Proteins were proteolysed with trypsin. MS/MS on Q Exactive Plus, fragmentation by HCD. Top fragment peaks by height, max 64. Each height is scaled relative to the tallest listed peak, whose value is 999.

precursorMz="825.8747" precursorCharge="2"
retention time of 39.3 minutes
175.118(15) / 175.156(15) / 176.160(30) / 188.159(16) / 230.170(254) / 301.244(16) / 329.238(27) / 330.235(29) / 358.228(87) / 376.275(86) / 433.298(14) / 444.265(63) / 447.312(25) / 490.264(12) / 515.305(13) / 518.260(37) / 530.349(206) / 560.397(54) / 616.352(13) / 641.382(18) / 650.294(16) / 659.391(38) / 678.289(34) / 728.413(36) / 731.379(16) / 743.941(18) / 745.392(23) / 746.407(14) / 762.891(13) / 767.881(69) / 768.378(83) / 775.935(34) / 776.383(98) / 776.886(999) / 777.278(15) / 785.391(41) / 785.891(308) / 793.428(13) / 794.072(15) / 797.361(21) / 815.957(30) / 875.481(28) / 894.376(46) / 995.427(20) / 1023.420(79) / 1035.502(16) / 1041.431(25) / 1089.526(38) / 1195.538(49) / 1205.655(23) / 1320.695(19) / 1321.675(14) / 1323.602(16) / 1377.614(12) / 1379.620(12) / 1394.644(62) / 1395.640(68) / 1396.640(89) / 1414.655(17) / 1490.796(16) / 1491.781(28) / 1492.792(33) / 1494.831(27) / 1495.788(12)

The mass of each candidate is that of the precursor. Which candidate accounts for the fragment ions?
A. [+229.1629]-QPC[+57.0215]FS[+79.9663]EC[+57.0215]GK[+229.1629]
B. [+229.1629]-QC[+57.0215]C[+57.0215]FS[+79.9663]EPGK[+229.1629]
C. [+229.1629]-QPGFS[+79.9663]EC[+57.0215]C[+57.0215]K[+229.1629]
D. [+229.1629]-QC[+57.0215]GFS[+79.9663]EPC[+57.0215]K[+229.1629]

Choice B, [+229.1629]-QC[+57.0215]C[+57.0215]FS[+79.9663]EPGK[+229.1629]. Matched b and y fragment ions: 3 for A, 7 for B, 2 for C and 3 for D.

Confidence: secure, 99%
Peak labels: 776.886 -> parent-H3PO4(2+); 230.170 -> cleaved tag; 530.349 -> y3; 358.228 -> b1; 376.275 -> y1; 1023.420 -> b6-H3PO4; 1195.538 -> y8-H3PO4; 894.376 -> b5-H3PO4; 659.391 -> y4; 518.260 -> b2; 728.413 -> y5-H3PO4; 678.289 -> b3; 330.235 -> a1; 875.481 -> y6-H3PO4; 641.382 -> y4-H2O; 650.294 -> a3; 1035.502 -> y7-H3PO4; 433.298 -> y2; 490.264 -> a2
Further peaks fit a co-eluting peptide: [+229.1629]-VDATEQTDLAK[+229.1629] [z=2] - 444.265 -> b2; 447.312 -> y2; 515.305 -> b3; 560.397 -> y3; 616.352 -> b4; 745.392 -> b5; 1089.526 -> b8; 1205.655 -> y9